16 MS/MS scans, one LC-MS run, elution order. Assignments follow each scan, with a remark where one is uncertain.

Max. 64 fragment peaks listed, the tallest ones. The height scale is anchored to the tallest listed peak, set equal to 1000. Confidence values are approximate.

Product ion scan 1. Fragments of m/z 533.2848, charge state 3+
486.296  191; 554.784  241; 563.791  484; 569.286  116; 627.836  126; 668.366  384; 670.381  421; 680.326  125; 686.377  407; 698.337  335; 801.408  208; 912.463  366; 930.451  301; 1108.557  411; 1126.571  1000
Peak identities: 1126.57 [y10], 563.79 [y10(2+)], 1108.56 [y10-H2O], 686.38 [y6], 668.37 [y6-H2O], 912.46 [b8], 930.45 [y8], 554.78 [y10-H2O(2+)], 801.41 [y7], 486.30 [y4], 627.84 [y11(2+)]
Sequence: TIEKPVEDP(ox)SELPK
P(correct): 35%
Alternative assignments: TIEKPVEDPSELP(ox)K (prob. 5%)

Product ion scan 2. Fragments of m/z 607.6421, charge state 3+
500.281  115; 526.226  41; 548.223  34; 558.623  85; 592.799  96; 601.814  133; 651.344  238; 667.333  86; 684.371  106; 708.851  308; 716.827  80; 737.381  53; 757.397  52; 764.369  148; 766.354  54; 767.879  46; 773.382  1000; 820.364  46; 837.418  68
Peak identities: 773.38 [y15(2+)], 708.85 [y14(2+)], 651.34 [y13(2+)], 764.37 [y15-H2O(2+)], 601.81 [y12(2+)], 592.80 [y12-H2O(2+)], 558.62 [y16(3+)], 837.42 [y16(2+)], 757.40 [y9]
Sequence: FKEDVW(ox)SRPGGGGGISR
P(correct): 20%
Alternative assignments: FKEDVWSRP(ox)GGGGGISR (prob. 15%)

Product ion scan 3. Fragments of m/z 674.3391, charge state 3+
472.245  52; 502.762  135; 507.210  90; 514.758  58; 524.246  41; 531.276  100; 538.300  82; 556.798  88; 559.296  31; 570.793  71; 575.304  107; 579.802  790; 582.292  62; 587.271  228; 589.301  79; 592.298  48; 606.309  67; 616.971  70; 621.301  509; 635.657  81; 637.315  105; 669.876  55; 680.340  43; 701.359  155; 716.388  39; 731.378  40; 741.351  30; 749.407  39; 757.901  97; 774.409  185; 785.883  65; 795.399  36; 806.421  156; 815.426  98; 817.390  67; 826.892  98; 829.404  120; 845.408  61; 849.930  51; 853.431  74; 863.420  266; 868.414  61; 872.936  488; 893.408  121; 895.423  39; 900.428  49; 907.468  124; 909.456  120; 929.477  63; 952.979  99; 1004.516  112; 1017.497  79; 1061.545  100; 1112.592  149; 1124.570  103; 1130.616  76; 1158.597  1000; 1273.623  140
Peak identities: 1158.60 [y11], 579.80 [y11(2+)], 621.30 [y5], 872.94 [y16(2+)], 863.42 [b7], 806.42 [y7], 701.36 [y13(2+)], 1273.62 [y12], 502.76 [y9(2+)], 907.47 [y8], 1004.52 [y9], 637.32 [y12(2+)], 1061.55 [y10], 531.28 [y10(2+)], 815.43 [y15(2+)], 757.90 [y14(2+)], 507.21 [b4], 538.30 [internal PGPTGK], 1017.50 [b9], 570.79 [y11-H2O(2+)], 929.48 [y17(2+)], 582.29 [y16(3+)], 845.41 [b7-H2O], 472.25 [internal DDLK], 524.25 [y4], 731.38 [y6-H2O], 749.41 [y6]
Sequence: YIDDLKDPGPTGKPYS(fo)AR
P(correct): 85%
Alternative assignments: none found
Explained intensity: 67%
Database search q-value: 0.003

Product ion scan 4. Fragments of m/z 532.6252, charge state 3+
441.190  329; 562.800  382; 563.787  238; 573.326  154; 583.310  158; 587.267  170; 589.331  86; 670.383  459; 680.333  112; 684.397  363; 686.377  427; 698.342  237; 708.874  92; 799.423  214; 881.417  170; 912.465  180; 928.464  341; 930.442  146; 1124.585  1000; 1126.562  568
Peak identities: 1124.59 [y10], 562.80 [y10(2+)], 684.40 [y6], 928.46 [y8], 799.42 [y7], 912.47 [b8]
Sequence: TIEKPVEDPSE(me)LPK
P(correct): 25%
Alternative assignments: TIEKPVED(me)PSELPK (prob. 10%)

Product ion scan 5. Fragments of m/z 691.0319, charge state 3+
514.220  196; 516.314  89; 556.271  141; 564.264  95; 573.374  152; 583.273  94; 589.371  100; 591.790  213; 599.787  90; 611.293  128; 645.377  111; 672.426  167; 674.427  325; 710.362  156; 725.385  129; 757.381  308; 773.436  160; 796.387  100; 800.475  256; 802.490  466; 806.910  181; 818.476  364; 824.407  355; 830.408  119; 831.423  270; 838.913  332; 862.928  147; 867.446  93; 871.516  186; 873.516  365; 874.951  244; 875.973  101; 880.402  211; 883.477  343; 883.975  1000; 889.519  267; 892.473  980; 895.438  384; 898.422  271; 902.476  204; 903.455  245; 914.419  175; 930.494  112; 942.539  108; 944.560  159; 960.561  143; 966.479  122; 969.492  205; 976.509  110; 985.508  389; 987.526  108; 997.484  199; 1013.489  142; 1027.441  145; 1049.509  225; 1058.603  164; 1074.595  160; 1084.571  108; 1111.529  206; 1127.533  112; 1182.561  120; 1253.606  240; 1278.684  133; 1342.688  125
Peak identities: no assignments
Sequence: no reliable match

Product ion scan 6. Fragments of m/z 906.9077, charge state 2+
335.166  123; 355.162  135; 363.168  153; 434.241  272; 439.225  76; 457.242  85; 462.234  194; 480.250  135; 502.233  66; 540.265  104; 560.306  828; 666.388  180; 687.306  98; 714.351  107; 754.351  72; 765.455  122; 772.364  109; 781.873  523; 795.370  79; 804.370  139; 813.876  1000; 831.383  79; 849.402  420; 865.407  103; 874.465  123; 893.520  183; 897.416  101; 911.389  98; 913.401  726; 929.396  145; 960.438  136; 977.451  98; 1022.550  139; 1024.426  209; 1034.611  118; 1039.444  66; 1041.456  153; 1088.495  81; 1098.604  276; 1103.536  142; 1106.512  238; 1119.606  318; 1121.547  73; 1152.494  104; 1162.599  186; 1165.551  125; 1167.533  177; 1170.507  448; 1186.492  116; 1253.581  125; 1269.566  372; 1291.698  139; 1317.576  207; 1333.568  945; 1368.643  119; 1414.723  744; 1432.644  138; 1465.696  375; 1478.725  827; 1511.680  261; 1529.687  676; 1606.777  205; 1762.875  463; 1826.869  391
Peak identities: no assignments
Sequence: unknown

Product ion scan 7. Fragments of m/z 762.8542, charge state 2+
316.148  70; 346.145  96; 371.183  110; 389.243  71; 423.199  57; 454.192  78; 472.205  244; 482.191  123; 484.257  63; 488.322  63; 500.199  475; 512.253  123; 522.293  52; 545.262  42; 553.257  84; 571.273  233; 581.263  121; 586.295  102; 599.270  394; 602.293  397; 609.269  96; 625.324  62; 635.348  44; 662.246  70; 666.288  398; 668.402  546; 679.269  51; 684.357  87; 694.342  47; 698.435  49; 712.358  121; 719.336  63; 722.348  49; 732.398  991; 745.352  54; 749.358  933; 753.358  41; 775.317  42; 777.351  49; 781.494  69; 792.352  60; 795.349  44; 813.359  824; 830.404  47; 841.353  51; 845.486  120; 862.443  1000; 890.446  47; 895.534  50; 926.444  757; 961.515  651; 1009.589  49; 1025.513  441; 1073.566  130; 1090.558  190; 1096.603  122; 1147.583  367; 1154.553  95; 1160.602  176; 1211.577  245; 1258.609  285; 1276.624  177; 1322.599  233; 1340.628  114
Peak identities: 862.44 [y8-CH4SO], 749.36 [y7-CH4SO], 813.36 [y7], 926.44 [y8], 961.52 [y9-CH4SO], 500.20 [b5], 1025.51 [y9], 666.29 [y6], 602.29 [y6-CH4SO], 599.27 [b6], 1147.58 [y11-CH4SO], 1211.58 [y11], 472.21 [a5], 1322.60 [y12-H2O], 571.27 [a6], 1090.56 [y10-CH4SO], 1276.62 [y12-CH4SO], 482.19 [b5-H2O], 712.36 [b7], 581.26 [b6-H2O], 1340.63 [y12], 609.27 [y5], 1154.55 [y10], 684.36 [a7], 719.34 [y13(2+)], 625.32 [internal PT(fo)GEVI], 423.20 [y3], 694.34 [b7-H2O], 795.35 [y7-H2O]
Sequence: SPT(fo)GEVIFGGETM(ox)R
P(correct): 80%
Alternative assignments: S(fo)PTGEVIFGGETM(ox)R (prob. 5%)
Source protein: Photosystem II CP43 reaction center protein (psbC, P56778)
Residues: 344-357

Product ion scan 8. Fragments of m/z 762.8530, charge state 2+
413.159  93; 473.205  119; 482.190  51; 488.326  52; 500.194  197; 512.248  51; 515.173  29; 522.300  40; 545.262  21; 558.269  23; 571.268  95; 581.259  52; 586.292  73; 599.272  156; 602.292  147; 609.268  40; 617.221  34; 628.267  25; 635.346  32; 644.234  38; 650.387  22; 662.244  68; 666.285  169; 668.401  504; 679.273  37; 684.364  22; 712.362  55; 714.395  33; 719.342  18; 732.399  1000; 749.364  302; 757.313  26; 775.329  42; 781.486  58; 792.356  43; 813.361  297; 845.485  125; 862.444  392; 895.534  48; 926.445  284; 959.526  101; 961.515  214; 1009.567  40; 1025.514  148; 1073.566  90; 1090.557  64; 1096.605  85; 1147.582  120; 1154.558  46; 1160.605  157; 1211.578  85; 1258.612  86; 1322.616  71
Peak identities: 862.44 [y8-CH4SO], 749.36 [y7-CH4SO], 813.36 [y7], 926.45 [y8], 961.52 [y9-CH4SO], 666.29 [y6], 599.27 [b6], 1025.51 [y9], 602.29 [y6-CH4SO], 1147.58 [y11-CH4SO], 1211.58 [y11], 1322.62 [y12-H2O], 1090.56 [y10-CH4SO], 712.36 [b7], 581.26 [b6-H2O], 482.19 [b5-H2O], 1154.56 [y10], 609.27 [y5], 684.36 [a7], 719.34 [y13(2+)]
Sequence: SPT(fo)GEVIFGGETM(ox)R
P(correct): 70%
Alternative assignments: (fo)-SPTGEVIFGGETM(ox)R (prob. 10%); S(fo)PTGEVIFGGETM(ox)R (prob. 5%)
Source protein: Photosystem II CP43 reaction center protein (psbC, P56778)
Residues: 344-357

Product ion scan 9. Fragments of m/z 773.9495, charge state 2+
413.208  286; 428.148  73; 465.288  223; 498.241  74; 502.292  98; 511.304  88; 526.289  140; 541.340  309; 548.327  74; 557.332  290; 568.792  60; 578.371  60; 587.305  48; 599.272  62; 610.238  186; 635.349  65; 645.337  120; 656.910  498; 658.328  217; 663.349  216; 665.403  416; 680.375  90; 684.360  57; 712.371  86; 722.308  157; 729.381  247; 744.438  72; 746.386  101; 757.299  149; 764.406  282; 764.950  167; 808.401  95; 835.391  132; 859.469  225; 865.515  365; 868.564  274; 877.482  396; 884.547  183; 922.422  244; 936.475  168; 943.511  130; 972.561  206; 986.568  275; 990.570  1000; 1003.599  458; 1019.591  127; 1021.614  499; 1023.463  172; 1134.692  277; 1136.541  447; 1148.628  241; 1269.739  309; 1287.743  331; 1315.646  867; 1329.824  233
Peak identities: 990.57 [b9], 1021.61 [y9], 656.91 [y12-H2O(2+)], 1003.60 [y9-H2O], 877.48 [b8], 1287.74 [b12], 1269.74 [b12-H2O], 557.33 [y5], 413.21 [b4], 764.41 [b7], 1134.69 [y10], 859.47 [b8-H2O], 663.35 [b6], 972.56 [b9-H2O], 884.55 [y8], 764.95 [prec-H2O(2+)], 526.29 [b5], 645.34 [b6-H2O], 746.39 [b7-H2O], 511.30 [y9(2+)], 635.35 [a6]
Sequence: SEPVIHTLLPLSP(ox)K
P(correct): 75%
Alternative assignments: none found

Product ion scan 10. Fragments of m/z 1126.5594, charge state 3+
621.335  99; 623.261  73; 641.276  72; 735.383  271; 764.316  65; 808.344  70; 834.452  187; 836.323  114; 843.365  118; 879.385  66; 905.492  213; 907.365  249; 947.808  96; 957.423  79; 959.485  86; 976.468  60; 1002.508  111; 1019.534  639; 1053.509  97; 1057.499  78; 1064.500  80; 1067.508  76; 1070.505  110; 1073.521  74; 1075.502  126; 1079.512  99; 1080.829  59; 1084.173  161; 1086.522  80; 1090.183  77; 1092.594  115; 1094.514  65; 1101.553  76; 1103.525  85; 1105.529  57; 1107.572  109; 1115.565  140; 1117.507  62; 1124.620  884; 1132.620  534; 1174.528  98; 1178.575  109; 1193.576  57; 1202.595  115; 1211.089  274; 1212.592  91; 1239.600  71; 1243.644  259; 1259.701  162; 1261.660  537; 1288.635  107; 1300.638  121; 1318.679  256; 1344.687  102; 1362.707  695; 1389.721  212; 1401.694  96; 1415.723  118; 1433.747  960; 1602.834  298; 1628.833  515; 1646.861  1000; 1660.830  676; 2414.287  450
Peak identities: no assignments
Sequence: no reliable match

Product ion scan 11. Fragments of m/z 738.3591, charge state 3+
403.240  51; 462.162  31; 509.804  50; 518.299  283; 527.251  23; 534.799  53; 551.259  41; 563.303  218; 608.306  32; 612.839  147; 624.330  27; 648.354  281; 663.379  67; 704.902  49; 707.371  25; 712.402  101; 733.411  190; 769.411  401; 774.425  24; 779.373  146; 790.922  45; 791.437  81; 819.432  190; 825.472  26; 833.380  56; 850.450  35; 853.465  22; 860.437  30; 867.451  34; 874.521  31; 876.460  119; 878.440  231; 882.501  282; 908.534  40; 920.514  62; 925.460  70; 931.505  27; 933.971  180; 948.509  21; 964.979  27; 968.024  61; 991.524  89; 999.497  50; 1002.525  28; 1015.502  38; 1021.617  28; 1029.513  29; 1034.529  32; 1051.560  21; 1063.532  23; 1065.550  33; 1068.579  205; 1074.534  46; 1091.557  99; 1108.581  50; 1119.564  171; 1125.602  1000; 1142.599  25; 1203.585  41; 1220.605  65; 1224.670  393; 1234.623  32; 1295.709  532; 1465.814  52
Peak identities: 1125.60 [y9], 1295.71 [y11], 769.41 [y6], 1224.67 [y10], 882.50 [y7], 648.35 [y11(2+)], 563.30 [y9(2+)], 1068.58 [y8], 733.41 [y13(2+)], 819.43 [y15(2+)], 933.97 [y17(2+)], 612.84 [y10(2+)], 876.46 [y16(2+)], 712.40 [y5], 925.46 [y17-NH3(2+)], 534.80 [y8(2+)], 1465.81 [y13], 1108.58 [y9-NH3], 999.50 [y18(2+)], 704.90 [y12(2+)], 790.92 [y14(2+)], 867.45 [y16-H2O(2+)], 462.16 [b5], 1051.56 [y8-NH3]
Sequence: AGSMDNGDGIAVGWLGH(cam)PVFR
P(correct): 70%
Alternative assignments: none found

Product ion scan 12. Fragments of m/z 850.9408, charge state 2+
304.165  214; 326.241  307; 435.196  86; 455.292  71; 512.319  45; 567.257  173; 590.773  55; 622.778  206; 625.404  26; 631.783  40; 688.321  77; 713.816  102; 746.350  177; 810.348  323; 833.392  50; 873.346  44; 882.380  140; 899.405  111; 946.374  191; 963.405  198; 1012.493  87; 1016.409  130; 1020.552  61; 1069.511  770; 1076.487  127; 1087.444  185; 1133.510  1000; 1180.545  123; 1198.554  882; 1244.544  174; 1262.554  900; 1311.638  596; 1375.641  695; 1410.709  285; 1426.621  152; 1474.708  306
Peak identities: 1133.51 [y9], 1262.55 [y10], 1198.55 [y10-CH4SO], 1069.51 [y9-CH4SO], 1375.64 [y11], 1311.64 [y11-CH4SO], 810.35 [y6], 326.24 [b3], 1474.71 [y12], 1410.71 [y12-CH4SO], 304.17 [y2], 622.78 [y10-H2O(2+)], 963.41 [y7], 946.37 [y7-NH3], 746.35 [y6-CH4SO], 1244.54 [y10-H2O], 567.26 [y9(2+)], 1076.49 [y8], 899.41 [y7-CH4SO], 1012.49 [y8-CH4SO], 688.32 [y11(2+)], 455.29 [internal LVIE], 631.78 [y10(2+)], 625.40 [b6]
Sequence: ILVIEGLH(ox)PM(ox)FDER
P(correct): 65%
Alternative assignments: ILVIEGLH(ox)P(ox)MFDER (prob. 5%)

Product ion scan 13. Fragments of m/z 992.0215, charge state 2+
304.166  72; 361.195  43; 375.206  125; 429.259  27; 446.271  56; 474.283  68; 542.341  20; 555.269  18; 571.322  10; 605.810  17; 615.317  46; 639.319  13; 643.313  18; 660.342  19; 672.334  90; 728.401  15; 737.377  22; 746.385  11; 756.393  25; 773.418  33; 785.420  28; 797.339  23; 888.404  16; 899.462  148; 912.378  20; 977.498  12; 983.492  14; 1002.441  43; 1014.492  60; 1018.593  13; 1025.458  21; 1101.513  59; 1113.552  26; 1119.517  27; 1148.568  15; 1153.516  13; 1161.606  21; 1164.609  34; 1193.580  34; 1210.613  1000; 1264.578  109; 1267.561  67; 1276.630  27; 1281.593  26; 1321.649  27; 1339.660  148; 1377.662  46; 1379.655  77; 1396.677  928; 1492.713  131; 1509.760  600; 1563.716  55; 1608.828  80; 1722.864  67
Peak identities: 1210.61 [y11], 1396.68 [y13], 1509.76 [y14], 1339.66 [y12], 899.46 [y8], 375.21 [b3], 672.33 [y6], 1608.83 [y15], 1379.66 [y13-NH3], 304.17 [y2], 1722.86 [y16], 1014.49 [y9], 615.32 [y5], 1193.58 [y11-NH3], 773.42 [b7], 785.42 [y7], 1321.65 [y12-H2O], 1113.55 [y10], 756.39 [b7-NH3], 605.81 [y11(2+)], 746.39 [y14-H2O(2+)]
Sequence: IFNVLGEPVDNLGPVDT(fo)R
P(correct): 85%
Alternative assignments: none found
Explained intensity: 76%
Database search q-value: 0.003
Source protein: ATP synthase subunit beta, chloroplastic (atpB, P19366)
Residues: 110-127

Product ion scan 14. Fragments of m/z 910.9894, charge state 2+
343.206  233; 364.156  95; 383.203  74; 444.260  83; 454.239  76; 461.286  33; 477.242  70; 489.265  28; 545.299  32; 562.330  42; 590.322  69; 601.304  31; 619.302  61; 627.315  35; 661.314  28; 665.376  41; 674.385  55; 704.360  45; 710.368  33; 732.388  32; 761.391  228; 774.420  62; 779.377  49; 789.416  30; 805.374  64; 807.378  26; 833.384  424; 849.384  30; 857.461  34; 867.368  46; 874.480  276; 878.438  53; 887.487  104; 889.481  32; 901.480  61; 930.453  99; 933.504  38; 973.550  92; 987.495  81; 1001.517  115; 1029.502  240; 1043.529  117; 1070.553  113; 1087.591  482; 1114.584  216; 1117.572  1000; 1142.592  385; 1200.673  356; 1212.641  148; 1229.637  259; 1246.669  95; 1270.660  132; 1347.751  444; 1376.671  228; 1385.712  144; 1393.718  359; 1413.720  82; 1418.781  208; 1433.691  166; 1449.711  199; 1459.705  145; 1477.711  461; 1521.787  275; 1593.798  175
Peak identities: 1087.59 [y10], 1347.75 [y12], 1200.67 [y11], 874.48 [y8], 1229.64 [b12], 761.39 [y7], 1418.78 [y13], 1212.64 [b12-NH3], 1070.55 [y10-NH3], 973.55 [y9], 444.26 [y4-NH3], 454.24 [b5-H2O], 590.32 [y5], 901.48 [prec-NH3(2+)], 619.30 [b6], 674.39 [y12(2+)], 704.36 [y6], 665.38 [y12-H2O(2+)], 857.46 [y8-NH3], 461.29 [y4], 732.39 [b7], 601.30 [b6-H2O]
Sequence: DLATAFLNVLGNEKASR as its M+2 isotope
P(correct): 90%
Alternative assignments: none found
Explained intensity: 34%
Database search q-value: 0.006

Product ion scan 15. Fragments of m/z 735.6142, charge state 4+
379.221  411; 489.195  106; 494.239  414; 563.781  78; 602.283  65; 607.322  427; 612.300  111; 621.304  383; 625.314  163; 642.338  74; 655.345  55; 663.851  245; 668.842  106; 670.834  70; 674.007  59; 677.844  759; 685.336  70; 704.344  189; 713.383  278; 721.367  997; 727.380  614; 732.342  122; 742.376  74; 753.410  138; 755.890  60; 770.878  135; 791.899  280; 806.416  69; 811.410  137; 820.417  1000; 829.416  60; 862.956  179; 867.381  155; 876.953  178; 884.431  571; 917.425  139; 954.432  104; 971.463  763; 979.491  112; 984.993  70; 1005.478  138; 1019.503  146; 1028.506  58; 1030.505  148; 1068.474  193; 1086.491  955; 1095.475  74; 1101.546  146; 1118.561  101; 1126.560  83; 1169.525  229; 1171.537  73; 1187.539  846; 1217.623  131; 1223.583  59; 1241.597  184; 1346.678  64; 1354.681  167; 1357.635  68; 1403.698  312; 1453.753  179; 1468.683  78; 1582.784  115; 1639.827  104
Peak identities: 820.42 [b14(2+)], 721.37 [y6], 1086.49 [y9], 1187.54 [y10], 971.46 [y8], 677.84 [b11(2+)], 727.38 [b12(2+)], 884.43 [y7], 607.32 [y5], 494.24 [y4], 621.30 [b10(2+)], 791.90 [b13(2+)], 1169.53 [y10-H2O], 1068.47 [y9-H2O], 704.34 [y6-NH3], 1241.60 [b10], 1453.75 [b12], 876.95 [b15(2+)], 1354.68 [b11], 625.31 [b5], 1019.50 [b18-H2O(2+)], 753.41 [b6], 811.41 [b14-H2O(2+)], 1582.78 [b13], 979.49 [b8], 612.30 [b10-H2O(2+)], 668.84 [b11-H2O(2+)], 1639.83 [b14], 954.43 [y8-NH3], 1126.56 [b9], 1468.68 [y13-H2O], 563.78 [b9(2+)], 984.99 [b17(2+)], 1357.64 [y12], 602.28 [internal PEFDL], 1223.58 [b21(2+)], 1028.51 [b18(2+)]
Sequence: HVLGW(diox)KPEFDLVEGLTDSYNLDFGR
P(correct): 85%
Alternative assignments: none found
Explained intensity: 76%
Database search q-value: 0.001

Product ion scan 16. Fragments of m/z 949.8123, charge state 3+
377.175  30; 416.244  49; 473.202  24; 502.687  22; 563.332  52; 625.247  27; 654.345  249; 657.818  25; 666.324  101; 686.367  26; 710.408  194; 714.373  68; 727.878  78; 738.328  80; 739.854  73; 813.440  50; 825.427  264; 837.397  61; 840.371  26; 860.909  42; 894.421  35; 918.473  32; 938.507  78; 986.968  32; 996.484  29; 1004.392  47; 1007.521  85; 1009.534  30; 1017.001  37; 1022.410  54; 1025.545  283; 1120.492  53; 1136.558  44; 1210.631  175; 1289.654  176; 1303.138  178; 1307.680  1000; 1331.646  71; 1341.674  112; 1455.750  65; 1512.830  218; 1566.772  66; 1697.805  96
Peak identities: 1307.68 [y12], 1025.55 [y9], 825.43 [y7], 654.35 [y12(2+)], 710.41 [y6], 1289.65 [y12-H2O], 1210.63 [y11], 1007.52 [y9-H2O], 738.33 [b6], 938.51 [y8], 727.88 [y13(2+)], 837.40 [b7], 563.33 [y5], 625.25 [b5]
Sequence: IKDEDIVTLVDQFPGQSIDFFGALR with an aluminium ion in place of three protons (+23.958 Da) (unlocalised)
P(correct): 90%
Alternative assignments: none found

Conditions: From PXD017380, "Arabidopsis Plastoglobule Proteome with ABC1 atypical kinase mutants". Sampled organism(s): Arabidopsis thaliana. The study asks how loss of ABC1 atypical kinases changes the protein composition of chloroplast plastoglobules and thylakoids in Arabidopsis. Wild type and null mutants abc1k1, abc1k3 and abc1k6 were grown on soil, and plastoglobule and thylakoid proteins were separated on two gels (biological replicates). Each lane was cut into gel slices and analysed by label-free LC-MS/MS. Sample conditions: strain: Col-0; time: 2.5 weeks growth; medium: soil, 16 hour photoperiod. The enzyme used for digestion was trypsin. Acquisition instrument: Q Exactive.